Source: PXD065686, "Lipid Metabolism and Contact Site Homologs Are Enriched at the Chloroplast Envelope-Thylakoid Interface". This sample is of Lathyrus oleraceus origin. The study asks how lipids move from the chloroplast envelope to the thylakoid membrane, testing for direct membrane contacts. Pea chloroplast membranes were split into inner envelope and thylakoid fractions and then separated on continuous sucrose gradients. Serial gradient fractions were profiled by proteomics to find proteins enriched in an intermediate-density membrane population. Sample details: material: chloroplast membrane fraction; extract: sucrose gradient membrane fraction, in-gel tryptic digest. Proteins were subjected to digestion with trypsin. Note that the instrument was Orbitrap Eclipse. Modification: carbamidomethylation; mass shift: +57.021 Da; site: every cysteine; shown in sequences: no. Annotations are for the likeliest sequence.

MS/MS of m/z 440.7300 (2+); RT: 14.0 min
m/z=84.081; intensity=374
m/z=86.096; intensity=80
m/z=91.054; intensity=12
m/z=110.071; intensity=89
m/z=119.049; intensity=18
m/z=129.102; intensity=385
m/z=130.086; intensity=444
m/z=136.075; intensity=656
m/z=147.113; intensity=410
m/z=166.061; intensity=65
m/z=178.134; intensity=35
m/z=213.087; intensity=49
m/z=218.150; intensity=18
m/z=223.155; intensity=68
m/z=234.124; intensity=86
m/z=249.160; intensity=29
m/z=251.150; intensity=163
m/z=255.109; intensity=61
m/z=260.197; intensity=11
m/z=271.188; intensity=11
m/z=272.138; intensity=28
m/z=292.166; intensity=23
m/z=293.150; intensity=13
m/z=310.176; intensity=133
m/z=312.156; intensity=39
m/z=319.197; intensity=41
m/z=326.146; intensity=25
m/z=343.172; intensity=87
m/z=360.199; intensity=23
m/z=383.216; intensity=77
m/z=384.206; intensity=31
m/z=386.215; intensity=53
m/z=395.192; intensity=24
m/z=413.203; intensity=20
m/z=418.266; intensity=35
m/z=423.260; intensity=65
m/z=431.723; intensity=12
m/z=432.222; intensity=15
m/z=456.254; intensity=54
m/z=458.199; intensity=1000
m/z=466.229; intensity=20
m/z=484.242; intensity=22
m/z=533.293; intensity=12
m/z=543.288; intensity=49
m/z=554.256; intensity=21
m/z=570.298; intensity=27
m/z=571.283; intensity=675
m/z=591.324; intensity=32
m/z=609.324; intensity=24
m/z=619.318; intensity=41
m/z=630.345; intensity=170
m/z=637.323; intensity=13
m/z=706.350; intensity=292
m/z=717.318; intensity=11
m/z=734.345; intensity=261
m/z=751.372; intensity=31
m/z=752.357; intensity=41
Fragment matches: 147.113 is y1, 310.176 is y2, 423.260 is y3, 609.324 is y5, 383.216 is y6^2, 272.138 is b2, 343.172 is b3, 458.199 is b4, 571.283 is b5, 734.345 is b6, 129.102 is y1-H2O, 130.086 is y1-NH3, 292.166 is y2-H2O, 293.150 is y2-NH3, 255.109 is b2-NH3, 326.146 is b3-NH3, 554.256 is b5-NH3, 717.318 is b6-NH3, 543.288 is a5, 706.350 is a6, 431.723 is precursor-H2O^2, 456.254 is internal RADL, 84.081 is K-NH3 immonium, 86.096 is L/I immonium, 136.075 is Y immonium
Peptide candidates:
1) DRADLYK (confidence 0.99)
Molecular formula: C38H61N11O13 | Monoisotopic mass: 879.4450 Da | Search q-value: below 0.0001
Looks chimeric with: LHPDVTAK/2 at m/z 440.75, with 218.150 is y2, 251.150 is b2, 319.197 is y3, 418.266 is y4, 533.293 is y5, 630.345 is y6